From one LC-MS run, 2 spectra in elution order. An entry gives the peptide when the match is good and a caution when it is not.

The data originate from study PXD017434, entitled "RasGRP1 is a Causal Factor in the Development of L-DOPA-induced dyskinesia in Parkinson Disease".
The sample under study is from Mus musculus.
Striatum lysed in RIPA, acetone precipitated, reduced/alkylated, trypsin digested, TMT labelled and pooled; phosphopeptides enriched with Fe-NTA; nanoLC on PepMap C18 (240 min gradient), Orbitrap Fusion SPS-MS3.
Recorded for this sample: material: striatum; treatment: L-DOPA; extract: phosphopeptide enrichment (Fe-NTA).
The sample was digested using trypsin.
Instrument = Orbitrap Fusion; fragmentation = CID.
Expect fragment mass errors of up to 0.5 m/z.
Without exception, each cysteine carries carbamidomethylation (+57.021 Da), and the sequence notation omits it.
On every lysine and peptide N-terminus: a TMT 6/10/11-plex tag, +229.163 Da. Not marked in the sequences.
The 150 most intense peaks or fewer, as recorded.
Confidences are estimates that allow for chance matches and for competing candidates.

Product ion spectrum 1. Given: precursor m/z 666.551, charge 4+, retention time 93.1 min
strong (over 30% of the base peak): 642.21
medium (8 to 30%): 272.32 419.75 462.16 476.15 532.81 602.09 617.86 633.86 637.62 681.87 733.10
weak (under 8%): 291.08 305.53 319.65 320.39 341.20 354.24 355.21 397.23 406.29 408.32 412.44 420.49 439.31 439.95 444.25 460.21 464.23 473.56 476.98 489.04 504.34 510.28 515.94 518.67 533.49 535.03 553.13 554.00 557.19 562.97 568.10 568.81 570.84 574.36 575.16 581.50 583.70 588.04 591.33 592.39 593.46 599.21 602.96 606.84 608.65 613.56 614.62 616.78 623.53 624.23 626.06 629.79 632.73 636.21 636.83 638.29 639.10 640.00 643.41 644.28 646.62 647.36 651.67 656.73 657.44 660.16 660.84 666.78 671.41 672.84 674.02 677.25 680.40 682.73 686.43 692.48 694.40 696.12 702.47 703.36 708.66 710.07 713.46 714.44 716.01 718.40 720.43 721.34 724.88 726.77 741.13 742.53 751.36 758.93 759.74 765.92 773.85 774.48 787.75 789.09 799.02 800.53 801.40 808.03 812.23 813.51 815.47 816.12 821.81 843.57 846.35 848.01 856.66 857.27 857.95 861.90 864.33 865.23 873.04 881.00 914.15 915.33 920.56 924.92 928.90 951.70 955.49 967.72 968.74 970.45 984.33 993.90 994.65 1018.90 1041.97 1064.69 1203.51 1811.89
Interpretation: VDHGAEIITQS[Phospho]PS[Phospho]RSSVAS[Phospho]PR (confidence 25%) or VDHGAEIITQS[Phospho]PSRS[Phospho]SVAS[Phospho]PR (confidence 25%) or VDHGAEIITQS[Phospho]PSRSS[Phospho]VAS[Phospho]PR (confidence 15%) or VDHGAEIITQSPSRS[Phospho]S[Phospho]VAS[Phospho]PR (confidence 5%) or something else (confidence 30%)
The fragments leave the site open.
Precursor neutral mass: 2662.175 Da
Fragment ions (top candidate): y2 (272.32), y3-H3PO4 (341.20), b5²⁺ (355.21), b6²⁺ (419.75), y3 (439.31), b2 (444.25), b7²⁺ (476.15), b8²⁺ (532.81), b3 (581.50), y5-H2O (591.33), y5-H2O iso1 (592.39), y10²⁺ (602.09), y11-H3PO4²⁺ (636.83), b4 (638.29), precursor-H3PO4⁴⁺ (642.21), b10²⁺ (647.36), b11-H3PO4²⁺ (681.87), y13-H3PO4²⁺ (751.36), y13²⁺ (800.53), y14-H3PO4²⁺ (808.03), y16-H3PO4²⁺ (928.90), b7 (951.70), b8 (1064.69)

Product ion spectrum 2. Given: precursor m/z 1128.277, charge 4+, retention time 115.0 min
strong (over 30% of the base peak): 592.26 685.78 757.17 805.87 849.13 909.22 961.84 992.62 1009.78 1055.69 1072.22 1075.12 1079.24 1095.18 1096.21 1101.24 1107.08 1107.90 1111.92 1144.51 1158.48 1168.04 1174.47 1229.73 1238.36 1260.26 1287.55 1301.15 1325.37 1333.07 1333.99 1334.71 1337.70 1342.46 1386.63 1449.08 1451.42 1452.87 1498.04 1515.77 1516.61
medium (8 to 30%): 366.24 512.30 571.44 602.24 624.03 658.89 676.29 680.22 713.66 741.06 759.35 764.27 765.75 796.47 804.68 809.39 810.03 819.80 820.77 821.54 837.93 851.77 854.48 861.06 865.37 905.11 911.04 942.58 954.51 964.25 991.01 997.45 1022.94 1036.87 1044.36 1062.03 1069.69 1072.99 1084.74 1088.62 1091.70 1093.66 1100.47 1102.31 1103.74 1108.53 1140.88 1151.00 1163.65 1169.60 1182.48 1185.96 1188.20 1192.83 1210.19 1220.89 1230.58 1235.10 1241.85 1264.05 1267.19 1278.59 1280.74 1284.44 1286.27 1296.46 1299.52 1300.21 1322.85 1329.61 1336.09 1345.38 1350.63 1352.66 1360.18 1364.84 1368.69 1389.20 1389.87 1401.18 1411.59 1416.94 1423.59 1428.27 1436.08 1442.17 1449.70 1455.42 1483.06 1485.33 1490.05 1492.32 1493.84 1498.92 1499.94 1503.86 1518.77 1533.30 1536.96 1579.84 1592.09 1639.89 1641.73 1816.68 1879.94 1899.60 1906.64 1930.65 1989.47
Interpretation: NIQQDNSEAGTQPQVQTDGQQTSQSPPS[Phospho]PELTSEESK via the M+1 peak (confidence 25%) or NIQQDNSEAGTQPQVQTDGQQTSQS[Phospho]PPSPELTSEESK via the M+1 peak (confidence 10%) or something else (confidence 65%)
The fragments leave the site open.
Precursor neutral mass: 4509.079 Da (M+1 peak)
Fragment ions (top candidate): y3 (592.26), y13²⁺ (849.13), y6 (909.22), b6 (942.58), precursor-H3PO4⁴⁺ (1103.74), b19-H2O²⁺ (1111.92), b8 (1158.48), y19²⁺ (1163.65), b9 (1229.73), b9 iso1 (1230.58), b22²⁺ (1299.52), y23-H3PO4²⁺ or y22²⁺ (1336.09), y24²⁺ (1449.08), y25²⁺ (1498.04), b12 (1515.77), b12 iso1 (1516.61)